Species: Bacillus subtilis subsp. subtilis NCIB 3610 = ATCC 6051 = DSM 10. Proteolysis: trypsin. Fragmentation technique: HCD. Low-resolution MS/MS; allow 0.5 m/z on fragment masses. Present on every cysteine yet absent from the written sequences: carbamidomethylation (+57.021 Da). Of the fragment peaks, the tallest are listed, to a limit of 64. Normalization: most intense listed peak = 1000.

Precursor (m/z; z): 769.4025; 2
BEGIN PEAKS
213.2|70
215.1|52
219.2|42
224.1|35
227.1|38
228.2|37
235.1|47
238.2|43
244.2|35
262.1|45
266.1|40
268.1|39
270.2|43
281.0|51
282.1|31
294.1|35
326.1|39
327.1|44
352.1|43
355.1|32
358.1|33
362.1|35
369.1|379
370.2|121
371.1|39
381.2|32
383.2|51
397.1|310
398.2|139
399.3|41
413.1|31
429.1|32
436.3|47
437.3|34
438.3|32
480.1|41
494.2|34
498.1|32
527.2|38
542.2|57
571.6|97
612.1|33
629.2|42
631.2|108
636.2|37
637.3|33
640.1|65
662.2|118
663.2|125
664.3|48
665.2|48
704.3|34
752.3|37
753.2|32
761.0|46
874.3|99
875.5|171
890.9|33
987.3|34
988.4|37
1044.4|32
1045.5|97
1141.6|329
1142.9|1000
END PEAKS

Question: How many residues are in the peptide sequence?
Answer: 15 residues long.

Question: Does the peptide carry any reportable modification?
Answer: The answer is no.

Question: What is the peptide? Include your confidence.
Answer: MGAHPGLPDLLGFGR - 0.99

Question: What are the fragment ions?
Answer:
* 436.3 = y4
* 662.2 = y6
* 874.3 = y8
* 1044.4 = y10
* 1141.6 = y11
* 571.6 = y11^2+
* 397.1 = b4
* 215.1 = y2-NH3
* 362.1 = y3-NH3
* 369.1 = a4

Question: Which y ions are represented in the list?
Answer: y4, y6, y8, y10 and y11.